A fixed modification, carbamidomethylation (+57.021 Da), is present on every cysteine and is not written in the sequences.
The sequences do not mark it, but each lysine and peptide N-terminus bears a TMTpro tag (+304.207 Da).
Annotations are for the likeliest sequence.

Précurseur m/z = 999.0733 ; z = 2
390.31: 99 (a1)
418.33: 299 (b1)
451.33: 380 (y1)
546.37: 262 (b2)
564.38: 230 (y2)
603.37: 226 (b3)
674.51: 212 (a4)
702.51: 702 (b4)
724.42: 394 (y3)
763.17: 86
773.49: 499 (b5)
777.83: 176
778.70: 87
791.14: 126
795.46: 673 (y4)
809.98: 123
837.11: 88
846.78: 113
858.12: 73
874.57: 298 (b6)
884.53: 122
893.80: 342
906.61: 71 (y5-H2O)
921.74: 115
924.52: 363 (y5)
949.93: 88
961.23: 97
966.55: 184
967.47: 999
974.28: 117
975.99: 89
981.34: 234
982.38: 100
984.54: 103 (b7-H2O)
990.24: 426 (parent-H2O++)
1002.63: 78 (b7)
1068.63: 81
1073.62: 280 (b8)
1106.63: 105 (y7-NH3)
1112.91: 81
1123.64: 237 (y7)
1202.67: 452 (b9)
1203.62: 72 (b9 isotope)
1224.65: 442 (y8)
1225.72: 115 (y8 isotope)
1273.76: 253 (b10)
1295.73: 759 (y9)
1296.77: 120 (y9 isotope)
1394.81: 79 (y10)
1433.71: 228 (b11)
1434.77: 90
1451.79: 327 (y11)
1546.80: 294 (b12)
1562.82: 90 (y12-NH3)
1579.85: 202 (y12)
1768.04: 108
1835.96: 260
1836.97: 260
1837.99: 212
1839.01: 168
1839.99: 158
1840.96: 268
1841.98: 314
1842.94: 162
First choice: LQGVATQAEACLK 99%
Precursor error: +2.4 ppm; Matched intensity: 63%; Cleavages seen: 12 of 12; Species: Rattus norvegicus; Neutral mass: 1996.132 Da; Order not shown by the fragments: none

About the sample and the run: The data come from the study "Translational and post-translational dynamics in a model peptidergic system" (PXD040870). The specimen is from Rattus norvegicus. Experimental condition: strain: Sprague Dawley; material: supraoptic nucleus (neuronal cell bodies); group: treatments mixed within TMT plex: control and 48 h water deprivation; fraction: 13. Digestion protease: trypsin. The fragmentation method was CID, and the measurements were made on Orbitrap Fusion Lumos. Low-resolution MS/MS; allow 0.5 m/z on fragment masses.